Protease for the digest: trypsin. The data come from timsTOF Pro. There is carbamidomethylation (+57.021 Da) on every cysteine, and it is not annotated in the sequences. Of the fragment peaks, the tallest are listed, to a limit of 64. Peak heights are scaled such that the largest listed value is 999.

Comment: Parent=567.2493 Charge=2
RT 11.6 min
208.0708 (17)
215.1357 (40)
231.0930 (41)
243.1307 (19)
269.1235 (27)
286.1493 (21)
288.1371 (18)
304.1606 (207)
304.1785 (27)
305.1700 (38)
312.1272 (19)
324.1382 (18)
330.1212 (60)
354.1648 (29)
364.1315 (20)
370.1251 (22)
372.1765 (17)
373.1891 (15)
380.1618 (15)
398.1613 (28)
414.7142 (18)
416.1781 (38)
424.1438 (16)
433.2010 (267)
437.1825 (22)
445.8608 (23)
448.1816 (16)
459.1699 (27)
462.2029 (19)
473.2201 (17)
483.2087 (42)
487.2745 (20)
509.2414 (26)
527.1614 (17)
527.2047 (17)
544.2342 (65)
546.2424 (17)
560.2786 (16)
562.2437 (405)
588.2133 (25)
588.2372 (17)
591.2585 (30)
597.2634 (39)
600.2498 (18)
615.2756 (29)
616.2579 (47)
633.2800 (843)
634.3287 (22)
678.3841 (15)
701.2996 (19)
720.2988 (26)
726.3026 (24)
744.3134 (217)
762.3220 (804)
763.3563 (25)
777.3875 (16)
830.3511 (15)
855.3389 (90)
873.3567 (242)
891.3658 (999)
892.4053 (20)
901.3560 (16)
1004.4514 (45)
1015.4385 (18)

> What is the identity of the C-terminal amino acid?
Arginine, written R.

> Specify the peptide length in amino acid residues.
The peptide has 9 residues.

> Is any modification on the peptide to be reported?
No, nothing to report.

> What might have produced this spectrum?
ELEEAEEER
Chance of being right: 99%
Competing matches: none

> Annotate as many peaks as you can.
- y2, 304.1606
- y3, 433.2010
- y4, 562.2437
- y5, 633.2800
- y6, 762.3220
- y7, 891.3658
- y8, 1004.4514
- b2, 243.1307
- b3, 372.1765
- b6, 701.2996
- b7, 830.3511
- y2-H2O, 286.1493
- y3-NH3, 416.1781
- y4-H2O, 544.2342
- y5-H2O, 615.2756
- y5-NH3, 616.2579
- y6-H2O, 744.3134
- y7-H2O, 873.3567
- y7-H2O++, 437.1825
- b3-H2O, 354.1648
- b4-H2O, 483.2087
- a2, 215.1357
- int. EEAE, 459.1699

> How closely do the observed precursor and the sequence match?
The m/z should be 567.2515 in theory, so the error is -3.8 ppm.

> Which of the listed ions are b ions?
b2, b3, b6 and b7.

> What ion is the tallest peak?
It is y7 at m/z 891.3658: the last 7 residues (EEAEEER), charge 1+.

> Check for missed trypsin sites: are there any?
No missed sites.